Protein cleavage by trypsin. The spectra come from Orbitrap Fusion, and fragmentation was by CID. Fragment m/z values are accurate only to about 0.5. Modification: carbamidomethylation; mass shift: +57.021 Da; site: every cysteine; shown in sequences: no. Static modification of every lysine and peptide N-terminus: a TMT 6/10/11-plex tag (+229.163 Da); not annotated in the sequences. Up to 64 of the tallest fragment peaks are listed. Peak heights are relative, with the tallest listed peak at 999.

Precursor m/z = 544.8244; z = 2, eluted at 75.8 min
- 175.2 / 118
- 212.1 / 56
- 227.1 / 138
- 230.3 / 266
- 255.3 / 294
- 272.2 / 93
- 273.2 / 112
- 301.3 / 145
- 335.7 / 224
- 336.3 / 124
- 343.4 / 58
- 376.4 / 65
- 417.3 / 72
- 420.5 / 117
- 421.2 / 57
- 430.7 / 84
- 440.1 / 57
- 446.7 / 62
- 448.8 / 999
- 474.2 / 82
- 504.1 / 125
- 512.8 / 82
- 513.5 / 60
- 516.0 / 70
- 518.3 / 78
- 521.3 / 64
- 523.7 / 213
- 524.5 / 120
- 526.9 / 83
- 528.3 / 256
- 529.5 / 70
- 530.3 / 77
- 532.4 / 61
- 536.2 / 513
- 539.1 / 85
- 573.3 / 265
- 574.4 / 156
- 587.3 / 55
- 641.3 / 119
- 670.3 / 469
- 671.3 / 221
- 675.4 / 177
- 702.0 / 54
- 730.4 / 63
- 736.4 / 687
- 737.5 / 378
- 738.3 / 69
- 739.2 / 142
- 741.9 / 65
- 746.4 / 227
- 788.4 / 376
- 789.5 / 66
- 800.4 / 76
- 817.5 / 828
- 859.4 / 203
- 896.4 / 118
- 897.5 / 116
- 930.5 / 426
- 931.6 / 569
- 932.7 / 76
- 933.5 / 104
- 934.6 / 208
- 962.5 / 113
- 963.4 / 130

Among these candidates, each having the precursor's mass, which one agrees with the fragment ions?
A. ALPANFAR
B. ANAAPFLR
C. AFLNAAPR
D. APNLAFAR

AFLNAAPR, option C. b and y ions matched in the spectrum: 4 for A, 4 for B, 10 for C and 4 for D.

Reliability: 99%
Labelled peaks: 175.2 y(1) | 272.2 y(2) | 273.2 a(1) | 301.3 b(1) | 343.4 y(3) | 420.5 a(2) | 528.3 y(5) | 536.2 parent-H2O++ | 641.3 y(6) | 675.4 b(4) | 746.4 b(5) | 788.4 y(7) | 800.4 b(6)-NH3 | 817.5 b(6)